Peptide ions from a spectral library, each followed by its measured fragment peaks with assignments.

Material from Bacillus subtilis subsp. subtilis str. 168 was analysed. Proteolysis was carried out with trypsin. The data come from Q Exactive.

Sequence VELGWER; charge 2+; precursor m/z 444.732
102.055	28	E immonium
103.054	25	?
110.072	25	?
112.087	11	R-17 immonium
116.071	13	?
120.081	999	?
129.102	30	?
130.086	11	?
147.113	20	?
149.045	29	?
157.134	42	?
159.091	29	W immonium
159.112	14	?
166.061	10	?
167.056	75	?
173.129	16	?
183.113	12	?
185.129	32	?
187.144	15	?
192.070	11	?
192.122	12	?
201.124	180	a2
205.119	42	?
211.613	23	?
220.116	27	?
223.064	12	?
225.043	24	?
229.119	107	b2
230.129	11	?
233.165	85	?
235.119	44	?
244.107	10	?
252.146	26	?
261.160	18	?
287.176	27	?
304.163	14	y2
341.019	21	?
359.029	339	?
391.222	13	?
490.243	13	y3
547.263	102	y4
660.347	175	y5
771.384	11	y6-18
789.388	51	y6
Match confidence: very strong

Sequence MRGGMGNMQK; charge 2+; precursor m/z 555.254
101.071	230	Q immonium
104.053	548	M immonium
112.076	25	?
119.923	26	?
126.091	47	?
129.065	41	?
129.102	798	y1-18
130.086	350	y1-17
147.113	553	y1
149.074	57	?
159.391	24	?
172.072	41	int. GN
173.129	41	?
183.149	132	?
200.176	945	?
210.909	145	?
213.124	75	?
214.060	24	?
232.147	70	?
239.150	74	?
240.134	174	?
257.161	244	y2-18
258.144	454	y2-17
260.107	61	int. MQ
271.122	113	b2-17
275.173	138	y2
288.149	87	b2
314.652	23	?
352.651	53	b7^2+
371.177	70	?
372.168	24	?
380.174	64	?
406.213	81	y3
418.169	26	b8^2+
505.235	30	a5
515.968	30	?
533.232	97	b5
538.230	62	?
590.253	112	b6
607.282	29	?
676.291	29	?
687.277	36	b7-17
704.298	956	b7
730.306	27	?
759.336	62	?
773.960	23	?
807.341	594	a8
822.363	71	y8
835.336	458	b8
852.358	31	?
858.486	33	?
859.487	90	?
860.024	27	?
891.459	188	?
892.448	51	?
908.465	47	?
909.469	259	?
935.401	161	a9
936.391	74	?
963.397	415	b9
965.376	29	?
981.402	49	?
1092.477	286	?
1109.499	999	parent
Match confidence: very strong

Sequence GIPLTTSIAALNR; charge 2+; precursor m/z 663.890
104.017	490	?
113.006	18	?
115.087	24	?
120.081	112	?
129.102	64	?
130.032	99	?
136.076	95	?
139.051	74	?
143.118	243	a2
147.059	255	?
156.077	66	?
158.027	80	?
167.045	105	?
169.134	396	?
171.113	47	b2
175.119	80	y1
183.149	976	?
184.072	203	?
185.091	26	?
191.117	36	?
197.129	238	?
199.181	16	?
203.103	26	?
211.144	625	?
215.139	29	?
227.048	24	?
233.165	38	?
244.075	485	?
255.043	45	?
268.166	113	b3
288.134	39	?
289.158	29	?
294.180	101	int. PLT-18
310.212	159	?
312.192	239	int. PLT
340.187	25	?
342.184	31	?
356.218	37	?
369.213	52	?
377.218	21	?
395.228	41	?
402.244	34	y3
413.237	37	int. PLTT
423.296	36	?
456.255	23	y4-17
457.221	23	?
473.283	132	y4
482.261	27	?
520.311	52	?
544.321	363	y5
552.342	79	?
569.836	78	y11-18^2+
570.330	22	y11-17^2+
595.341	27	?
657.404	184	y6
744.437	287	y7
845.486	435	y8
910.516	44	?
946.531	999	y9
1041.605	32	y10-18
1059.618	204	y10
1068.510	16	?
1156.663	83	y11
1156.674	98	?
Match confidence: very strong

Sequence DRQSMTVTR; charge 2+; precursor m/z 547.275
129.102	21	?
175.119	92	y1
181.704	10	?
189.134	18	?
210.356	100	?
255.108	24	b2-17
259.139	26	y2-17
481.748	20	?
503.255	21	?
525.264	11	?
530.252	11	?
538.270	30	parent-18^2+
552.311	11	?
694.350	22	y6
822.406	19	y7
978.512	142	y8
1093.543	999	parent
Match confidence: very strong

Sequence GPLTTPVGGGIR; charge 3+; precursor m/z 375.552
101.071	62	?
102.055	25	?
110.072	89	?
112.087	53	R-17 immonium
115.050	40	int. GG
115.087	76	?
116.071	38	?
120.081	41	?
127.087	73	a2
128.071	29	?
129.103	110	?
130.086	64	?
136.076	46	?
143.118	42	int. GI-28
147.113	78	?
148.061	39	?
150.988	185	?
155.082	97	b2
156.113	42	?
157.109	25	y1-18
158.092	105	y1-17
169.134	119	?
171.113	44	int. GI
173.129	359	?
175.119	528	y1
183.150	36	?
199.180	79	?
201.124	99	?
210.891	88	?
226.081	29	?
227.065	27	?
227.175	50	?
228.180	75	?
229.155	103	?
246.182	29	?
256.177	167	?
257.160	60	?
271.177	107	y2-17
286.174	25	?
288.203	474	y2
294.181	31	?
328.197	44	y7^2+
345.224	71	y3
353.192	26	?
370.220	221	?
387.247	150	?
401.288	485	?
402.245	73	y4
408.224	26	?
426.233	35	?
434.240	125	?
442.243	58	y5-17
452.251	206	b5-18
459.268	999	y5
470.261	93	b5
498.282	84	?
514.371	221	?
531.293	36	?
549.324	123	?
558.337	128	y6
596.280	103	?
613.307	324	?
629.397	66	?
638.313	26	?
Match confidence: very strong